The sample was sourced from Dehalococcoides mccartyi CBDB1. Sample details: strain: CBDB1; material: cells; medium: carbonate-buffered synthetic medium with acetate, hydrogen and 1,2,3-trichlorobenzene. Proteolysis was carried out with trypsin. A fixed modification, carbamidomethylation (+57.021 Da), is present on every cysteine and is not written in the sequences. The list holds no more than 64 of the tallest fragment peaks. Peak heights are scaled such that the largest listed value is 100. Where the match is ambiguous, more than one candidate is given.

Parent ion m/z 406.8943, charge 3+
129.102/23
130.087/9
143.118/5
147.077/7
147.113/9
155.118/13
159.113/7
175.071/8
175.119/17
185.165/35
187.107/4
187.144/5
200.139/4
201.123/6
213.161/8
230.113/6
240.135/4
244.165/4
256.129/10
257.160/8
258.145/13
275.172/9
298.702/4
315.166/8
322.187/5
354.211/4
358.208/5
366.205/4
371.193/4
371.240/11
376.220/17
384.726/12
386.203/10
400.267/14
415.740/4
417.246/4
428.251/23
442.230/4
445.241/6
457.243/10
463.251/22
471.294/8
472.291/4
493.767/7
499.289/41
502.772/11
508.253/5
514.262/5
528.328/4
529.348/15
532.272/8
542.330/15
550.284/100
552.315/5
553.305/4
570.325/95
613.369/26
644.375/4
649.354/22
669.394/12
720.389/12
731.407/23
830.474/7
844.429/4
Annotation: {"147.113": "y1 +K", "275.172": "y2 +Q", "376.220": "y3 +T", "463.251": "y4 +S", "550.284": "y5 +S", "649.354": "y6 +V", "720.389": "y7 +A", "315.166": "b3 +KGE", "428.251": "b4 +I", "499.289": "b5 +A", "570.325": "b6 +A", "669.394": "b7 +V", "129.102": "y1-H2O", "130.087": "y1-NH3", "257.160": "y2-H2O", "258.145": "y2-NH3", "358.208": "y3-H2O", "445.241": "y4-H2O", "532.272": "y5-H2O", "552.315": "b6-H2O", "471.294": "a5", "542.330": "a6", "147.077": "int(SS-CO)", "159.113": "int(VS-CO)", "175.071": "int(SS)", "187.107": "int(VS)", "230.113": "int(TQ)", "371.193": "int(GEIA)"}
Likeliest peptide: KGEIAAVSSTQK
Confidence: very high, 99%
Formula: C51H91N15O19
Precursor error: -0.4 ppm
Explained intensity: 62%
Bonds covered: 9 of 11
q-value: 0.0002
Protein's organism: Dehalococcoides mccartyi